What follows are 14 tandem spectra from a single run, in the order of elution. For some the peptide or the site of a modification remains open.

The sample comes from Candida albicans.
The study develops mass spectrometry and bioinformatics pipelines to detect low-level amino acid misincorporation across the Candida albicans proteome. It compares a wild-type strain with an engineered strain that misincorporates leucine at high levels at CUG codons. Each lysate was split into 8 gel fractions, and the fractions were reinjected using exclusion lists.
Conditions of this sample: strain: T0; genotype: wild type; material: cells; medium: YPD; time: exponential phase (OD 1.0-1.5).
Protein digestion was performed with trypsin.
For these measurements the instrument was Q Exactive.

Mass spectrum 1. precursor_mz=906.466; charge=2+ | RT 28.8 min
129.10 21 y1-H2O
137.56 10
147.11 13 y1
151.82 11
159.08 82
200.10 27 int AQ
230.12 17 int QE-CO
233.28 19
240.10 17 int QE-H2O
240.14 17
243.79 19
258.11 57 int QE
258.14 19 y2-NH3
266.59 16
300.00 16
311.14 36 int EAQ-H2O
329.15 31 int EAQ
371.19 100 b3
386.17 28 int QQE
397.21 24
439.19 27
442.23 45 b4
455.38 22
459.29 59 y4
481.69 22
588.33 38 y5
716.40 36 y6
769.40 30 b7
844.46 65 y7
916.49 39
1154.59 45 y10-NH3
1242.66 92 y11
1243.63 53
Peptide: (+57.02)-IAEAQAQQAQQEALQK (55%) or IAE(+57.02)AQAQQAQQEALQK (20%) or something else (25%)
Positional isomers that this scan does not fully resolve.

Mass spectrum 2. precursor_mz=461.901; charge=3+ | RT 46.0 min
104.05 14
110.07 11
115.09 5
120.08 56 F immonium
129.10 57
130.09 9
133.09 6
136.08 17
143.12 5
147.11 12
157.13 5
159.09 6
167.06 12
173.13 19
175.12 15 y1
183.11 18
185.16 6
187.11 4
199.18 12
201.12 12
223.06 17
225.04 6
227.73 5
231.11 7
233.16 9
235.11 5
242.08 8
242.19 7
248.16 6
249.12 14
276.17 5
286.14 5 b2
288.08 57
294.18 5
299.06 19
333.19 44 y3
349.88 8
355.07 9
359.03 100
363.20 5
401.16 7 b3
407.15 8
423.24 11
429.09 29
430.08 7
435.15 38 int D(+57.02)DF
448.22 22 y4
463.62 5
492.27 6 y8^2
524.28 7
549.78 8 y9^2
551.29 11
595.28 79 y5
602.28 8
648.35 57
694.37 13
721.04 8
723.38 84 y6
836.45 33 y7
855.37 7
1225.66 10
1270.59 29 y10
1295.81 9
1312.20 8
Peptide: ID(+57.02)DFIKFDTGR (70%) or (+57.02)-IDDFIKFDTGR (15%)
Positional isomers that this scan does not fully resolve.

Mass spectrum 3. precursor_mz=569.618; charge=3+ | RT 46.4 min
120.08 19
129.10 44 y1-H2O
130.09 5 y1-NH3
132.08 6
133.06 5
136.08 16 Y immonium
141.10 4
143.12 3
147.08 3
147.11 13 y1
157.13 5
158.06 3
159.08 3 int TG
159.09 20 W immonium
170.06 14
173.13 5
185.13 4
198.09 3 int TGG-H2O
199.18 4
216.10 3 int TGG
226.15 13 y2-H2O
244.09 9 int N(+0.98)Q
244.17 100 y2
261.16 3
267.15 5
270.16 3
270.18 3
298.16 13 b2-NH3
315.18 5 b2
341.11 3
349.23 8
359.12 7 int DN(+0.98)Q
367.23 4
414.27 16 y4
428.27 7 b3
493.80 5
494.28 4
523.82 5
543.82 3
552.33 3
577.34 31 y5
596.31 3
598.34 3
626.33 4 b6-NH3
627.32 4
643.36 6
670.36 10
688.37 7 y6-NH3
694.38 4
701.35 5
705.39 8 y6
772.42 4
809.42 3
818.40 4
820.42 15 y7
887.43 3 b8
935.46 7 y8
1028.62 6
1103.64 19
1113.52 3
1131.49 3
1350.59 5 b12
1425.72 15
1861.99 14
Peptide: WKLTGGEDN(+0.98)QYGIPK (99%)
Modified residues: deamidation on N9

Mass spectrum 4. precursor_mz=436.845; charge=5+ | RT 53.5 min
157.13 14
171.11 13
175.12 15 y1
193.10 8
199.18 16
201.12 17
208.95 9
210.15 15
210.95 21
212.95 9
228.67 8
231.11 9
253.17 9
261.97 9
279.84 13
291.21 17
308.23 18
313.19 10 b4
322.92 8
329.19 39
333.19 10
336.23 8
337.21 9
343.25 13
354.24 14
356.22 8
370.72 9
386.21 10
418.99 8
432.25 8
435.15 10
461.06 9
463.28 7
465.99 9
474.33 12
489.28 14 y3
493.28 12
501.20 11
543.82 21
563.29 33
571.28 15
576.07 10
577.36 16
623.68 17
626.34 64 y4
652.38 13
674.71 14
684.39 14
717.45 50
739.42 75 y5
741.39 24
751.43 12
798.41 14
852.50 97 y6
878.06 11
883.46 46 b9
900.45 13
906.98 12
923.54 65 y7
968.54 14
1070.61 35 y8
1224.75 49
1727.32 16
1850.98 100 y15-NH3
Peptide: AAGLADRLDLNFALIHKE(+57.02)R (35%) or AAGLADRLDLNFALIHK(+57.02)ER (25%) or AAGLADRLDLNFALIH(+57.02)KER (15%) or something else (25%)
Positional isomers that this scan does not fully resolve.

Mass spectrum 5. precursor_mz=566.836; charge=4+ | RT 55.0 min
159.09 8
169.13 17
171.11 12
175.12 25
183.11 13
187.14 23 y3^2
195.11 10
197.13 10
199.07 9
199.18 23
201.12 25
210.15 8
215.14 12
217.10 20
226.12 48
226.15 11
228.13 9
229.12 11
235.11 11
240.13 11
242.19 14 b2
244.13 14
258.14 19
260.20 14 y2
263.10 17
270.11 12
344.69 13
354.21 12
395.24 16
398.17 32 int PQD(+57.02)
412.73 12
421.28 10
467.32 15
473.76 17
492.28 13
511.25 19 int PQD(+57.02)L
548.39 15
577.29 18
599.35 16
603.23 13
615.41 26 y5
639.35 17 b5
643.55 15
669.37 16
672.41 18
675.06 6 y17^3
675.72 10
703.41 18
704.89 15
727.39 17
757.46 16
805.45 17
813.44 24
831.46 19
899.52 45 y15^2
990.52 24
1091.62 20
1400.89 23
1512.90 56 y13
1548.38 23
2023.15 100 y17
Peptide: LKPQD(+57.02)LGIDKIENKLEILK (20%) or (+57.02)-LKPQDLGIDKIENKLEILK (10%) or something else (70%)
Positional isomers that this scan does not fully resolve.

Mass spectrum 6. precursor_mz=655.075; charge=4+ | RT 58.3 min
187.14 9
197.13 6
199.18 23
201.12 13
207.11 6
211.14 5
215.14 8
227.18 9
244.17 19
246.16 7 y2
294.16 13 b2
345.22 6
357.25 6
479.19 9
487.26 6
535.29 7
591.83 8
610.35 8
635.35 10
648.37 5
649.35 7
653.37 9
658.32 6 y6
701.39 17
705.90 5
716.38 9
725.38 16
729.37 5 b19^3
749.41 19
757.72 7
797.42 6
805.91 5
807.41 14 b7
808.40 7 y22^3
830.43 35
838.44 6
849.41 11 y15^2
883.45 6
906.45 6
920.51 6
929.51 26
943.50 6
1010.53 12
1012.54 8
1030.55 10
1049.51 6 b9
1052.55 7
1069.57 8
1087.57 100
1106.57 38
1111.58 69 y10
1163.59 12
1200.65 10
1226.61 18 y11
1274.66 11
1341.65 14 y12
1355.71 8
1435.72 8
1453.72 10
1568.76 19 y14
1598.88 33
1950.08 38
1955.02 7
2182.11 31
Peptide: H(+57.02)VPTVSEIENLDDPSRIPEGEAR (80%) or (+57.02)-HVPTVSEIENLDDPSRIPEGEAR (5%) or something else (15%)
Positional isomers that this scan does not fully resolve.

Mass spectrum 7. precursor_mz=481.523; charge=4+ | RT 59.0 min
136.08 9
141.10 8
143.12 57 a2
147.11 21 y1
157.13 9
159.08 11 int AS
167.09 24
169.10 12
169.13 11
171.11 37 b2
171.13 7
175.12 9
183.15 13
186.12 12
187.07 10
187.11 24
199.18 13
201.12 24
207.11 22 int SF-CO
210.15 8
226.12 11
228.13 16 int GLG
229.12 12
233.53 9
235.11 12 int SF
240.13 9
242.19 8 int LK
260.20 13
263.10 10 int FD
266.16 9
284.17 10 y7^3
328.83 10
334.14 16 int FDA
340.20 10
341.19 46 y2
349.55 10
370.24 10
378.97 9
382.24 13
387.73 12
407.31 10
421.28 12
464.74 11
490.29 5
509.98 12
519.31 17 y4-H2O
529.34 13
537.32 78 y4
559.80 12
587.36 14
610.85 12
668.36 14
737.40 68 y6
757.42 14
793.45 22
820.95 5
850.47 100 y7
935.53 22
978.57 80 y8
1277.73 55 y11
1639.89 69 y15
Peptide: LGLGASFDALKLAEPVH(+57.02)K (70%) or something else (30%)

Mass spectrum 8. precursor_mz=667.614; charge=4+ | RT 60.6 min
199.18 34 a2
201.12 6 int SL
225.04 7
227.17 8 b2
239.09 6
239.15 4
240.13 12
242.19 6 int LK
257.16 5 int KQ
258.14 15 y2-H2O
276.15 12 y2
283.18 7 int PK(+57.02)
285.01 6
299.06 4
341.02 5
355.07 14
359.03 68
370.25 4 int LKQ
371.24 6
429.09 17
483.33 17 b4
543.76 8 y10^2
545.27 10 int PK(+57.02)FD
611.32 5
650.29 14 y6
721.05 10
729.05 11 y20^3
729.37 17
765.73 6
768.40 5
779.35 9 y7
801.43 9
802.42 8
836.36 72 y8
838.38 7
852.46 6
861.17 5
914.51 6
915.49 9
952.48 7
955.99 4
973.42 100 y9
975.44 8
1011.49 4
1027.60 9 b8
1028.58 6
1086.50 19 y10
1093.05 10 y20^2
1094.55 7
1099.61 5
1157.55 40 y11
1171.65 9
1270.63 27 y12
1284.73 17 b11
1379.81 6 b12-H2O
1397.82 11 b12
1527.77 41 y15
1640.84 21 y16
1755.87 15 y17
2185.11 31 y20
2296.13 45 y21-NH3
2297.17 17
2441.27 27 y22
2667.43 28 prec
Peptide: LLKQPK(+57.02)FDLGSLLALHGEGSTEEK (35%) or LLKQPKFD(+57.02)LGSLLALHGEGSTEEK (35%) or something else (30%)
Positional isomers that this scan does not fully resolve.

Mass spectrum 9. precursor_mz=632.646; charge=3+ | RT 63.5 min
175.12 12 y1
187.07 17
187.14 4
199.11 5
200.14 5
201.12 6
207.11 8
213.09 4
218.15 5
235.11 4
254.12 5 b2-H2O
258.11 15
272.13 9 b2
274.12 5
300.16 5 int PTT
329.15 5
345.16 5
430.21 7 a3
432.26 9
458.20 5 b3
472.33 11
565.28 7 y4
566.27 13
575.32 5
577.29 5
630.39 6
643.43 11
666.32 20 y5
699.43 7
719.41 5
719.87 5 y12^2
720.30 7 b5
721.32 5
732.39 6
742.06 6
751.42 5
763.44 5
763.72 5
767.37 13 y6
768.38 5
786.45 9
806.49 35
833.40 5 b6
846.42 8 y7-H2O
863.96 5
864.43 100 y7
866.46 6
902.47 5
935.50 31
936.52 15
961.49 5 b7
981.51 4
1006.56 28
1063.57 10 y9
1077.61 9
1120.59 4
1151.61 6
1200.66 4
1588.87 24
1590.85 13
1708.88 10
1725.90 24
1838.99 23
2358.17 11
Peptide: (+27.99)-KDWFDIKAPTTFENR (65%) or K(+27.99)DWFDIKAPTTFENR (20%) or something else (15%)
Positional isomers that this scan does not fully resolve.

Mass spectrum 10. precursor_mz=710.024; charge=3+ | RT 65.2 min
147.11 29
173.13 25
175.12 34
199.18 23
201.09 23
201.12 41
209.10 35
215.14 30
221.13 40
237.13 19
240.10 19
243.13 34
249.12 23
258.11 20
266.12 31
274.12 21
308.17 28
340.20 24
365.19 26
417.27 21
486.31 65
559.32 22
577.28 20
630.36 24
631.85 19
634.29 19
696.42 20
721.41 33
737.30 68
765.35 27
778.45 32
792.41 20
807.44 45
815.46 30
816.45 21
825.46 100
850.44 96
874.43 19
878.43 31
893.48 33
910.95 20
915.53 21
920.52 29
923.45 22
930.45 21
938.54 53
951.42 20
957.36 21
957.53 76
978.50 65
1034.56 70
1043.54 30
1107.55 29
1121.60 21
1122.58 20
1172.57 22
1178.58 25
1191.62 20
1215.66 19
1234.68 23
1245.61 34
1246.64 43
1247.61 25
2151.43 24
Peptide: no peptide assigned

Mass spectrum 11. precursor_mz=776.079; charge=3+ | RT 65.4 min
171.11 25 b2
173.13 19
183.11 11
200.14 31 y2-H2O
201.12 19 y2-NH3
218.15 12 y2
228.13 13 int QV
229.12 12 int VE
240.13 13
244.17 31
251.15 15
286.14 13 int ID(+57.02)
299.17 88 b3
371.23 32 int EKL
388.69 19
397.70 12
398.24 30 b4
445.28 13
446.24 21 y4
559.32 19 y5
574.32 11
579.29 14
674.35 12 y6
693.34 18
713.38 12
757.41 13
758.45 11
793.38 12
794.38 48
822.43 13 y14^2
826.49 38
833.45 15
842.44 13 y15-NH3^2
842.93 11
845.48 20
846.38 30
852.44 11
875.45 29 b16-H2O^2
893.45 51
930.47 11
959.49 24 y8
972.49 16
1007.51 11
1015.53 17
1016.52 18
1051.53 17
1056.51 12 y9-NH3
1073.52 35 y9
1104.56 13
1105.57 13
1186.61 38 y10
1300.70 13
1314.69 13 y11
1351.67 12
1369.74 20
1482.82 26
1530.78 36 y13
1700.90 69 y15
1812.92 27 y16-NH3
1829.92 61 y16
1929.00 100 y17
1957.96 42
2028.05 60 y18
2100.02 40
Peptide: GIQVVEGLSEKLNID(+57.02)DLNNAK (70%) or something else (30%)

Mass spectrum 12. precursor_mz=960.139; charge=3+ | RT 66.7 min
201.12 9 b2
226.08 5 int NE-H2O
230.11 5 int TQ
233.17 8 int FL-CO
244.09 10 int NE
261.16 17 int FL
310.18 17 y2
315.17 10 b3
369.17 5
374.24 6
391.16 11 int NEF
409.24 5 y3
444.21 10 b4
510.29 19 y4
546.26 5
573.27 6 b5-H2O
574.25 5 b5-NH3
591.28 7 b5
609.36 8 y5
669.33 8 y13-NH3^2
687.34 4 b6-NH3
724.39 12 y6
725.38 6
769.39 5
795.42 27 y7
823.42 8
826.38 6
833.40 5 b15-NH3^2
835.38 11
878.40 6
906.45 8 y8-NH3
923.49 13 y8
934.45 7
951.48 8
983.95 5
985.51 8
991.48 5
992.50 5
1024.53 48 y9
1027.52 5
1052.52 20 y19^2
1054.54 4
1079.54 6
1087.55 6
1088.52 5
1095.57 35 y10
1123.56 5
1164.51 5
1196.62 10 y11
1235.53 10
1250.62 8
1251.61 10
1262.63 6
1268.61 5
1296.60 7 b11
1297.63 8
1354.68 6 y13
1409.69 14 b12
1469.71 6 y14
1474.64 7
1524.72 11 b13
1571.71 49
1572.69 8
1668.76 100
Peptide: SLNEFLADKS(+27.99)YIDGTTATQADVTVYK (80%) or something else (20%)

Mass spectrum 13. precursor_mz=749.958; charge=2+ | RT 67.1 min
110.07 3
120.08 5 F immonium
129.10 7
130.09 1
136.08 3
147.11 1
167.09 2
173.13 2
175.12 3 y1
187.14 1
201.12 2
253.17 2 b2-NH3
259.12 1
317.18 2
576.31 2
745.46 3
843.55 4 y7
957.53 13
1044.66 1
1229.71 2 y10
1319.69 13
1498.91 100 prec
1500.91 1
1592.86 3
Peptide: LRE(+57.02)SLPLVVFLR (35%) or something else (65%)

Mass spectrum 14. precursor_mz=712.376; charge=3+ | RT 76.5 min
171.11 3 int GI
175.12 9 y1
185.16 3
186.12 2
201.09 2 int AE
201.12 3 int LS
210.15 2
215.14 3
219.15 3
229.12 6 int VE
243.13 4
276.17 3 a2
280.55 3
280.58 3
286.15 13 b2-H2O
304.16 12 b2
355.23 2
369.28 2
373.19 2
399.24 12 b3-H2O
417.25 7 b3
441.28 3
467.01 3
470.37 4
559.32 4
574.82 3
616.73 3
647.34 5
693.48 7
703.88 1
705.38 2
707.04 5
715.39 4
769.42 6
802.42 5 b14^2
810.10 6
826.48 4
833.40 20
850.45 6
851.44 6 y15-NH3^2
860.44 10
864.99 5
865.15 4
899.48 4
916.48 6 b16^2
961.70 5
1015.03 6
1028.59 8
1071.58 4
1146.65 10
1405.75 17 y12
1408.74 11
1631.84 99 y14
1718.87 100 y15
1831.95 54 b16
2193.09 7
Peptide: (+27.99)-FKLSPEGIAIYAERVEER (35%) or something else (65%)